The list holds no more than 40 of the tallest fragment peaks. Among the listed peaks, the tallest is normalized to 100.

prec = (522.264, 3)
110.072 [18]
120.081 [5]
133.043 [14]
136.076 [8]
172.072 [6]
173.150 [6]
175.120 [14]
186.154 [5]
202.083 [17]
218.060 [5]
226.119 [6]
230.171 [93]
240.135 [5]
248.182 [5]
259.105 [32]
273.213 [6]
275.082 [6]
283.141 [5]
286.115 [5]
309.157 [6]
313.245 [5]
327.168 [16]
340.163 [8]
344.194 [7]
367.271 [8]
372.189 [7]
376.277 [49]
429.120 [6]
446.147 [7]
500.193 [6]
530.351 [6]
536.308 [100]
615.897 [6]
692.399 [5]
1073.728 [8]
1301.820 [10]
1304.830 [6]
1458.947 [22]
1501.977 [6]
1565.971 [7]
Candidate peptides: {"SNGLIC(+57.02)GGNGVC(+57.02)K(+229.16)": "99%"}
Theoretical neutral mass: 1563.7700 Da | Bonds covered: 6 of 12 | Source protein: Integrin beta-1 (ITGB1, P05556) | Residues: 563-575 | Species: Homo sapiens | Observed mass: 1563.770 Da | Order not fixed by the main ion series: S1-N2, I5-N9, G10-V11
Peak annotations: 133.043 [immonium C(cam)]; 202.083 [b2]; 230.171 [intact tag]; 259.105 [b3]; 275.082 [int C(+57.02)GG]; 286.115 [int GGNG]; 344.194 [a4]; 372.189 [b4]; 376.277 [y1]; 536.308 [y2]; 692.399 [y4]

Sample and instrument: Sample: Homo sapiens. Recorded for this sample: strain: iPSC line with NKX2-1 GFP and SFTPC tdTomato reporters; material: iPSC-derived alveolar epithelial type 2 cells; genotype: doxycycline-inducible KRAS G12D in AAVS1; extract: whole proteome; tmt mix: doxycycline vs vehicle. Protease used: trypsin. The data come from Q Exactive HF-X. The peak lists were processed by MaxQuant, which moves fragments of known charge to their 1+ m/z.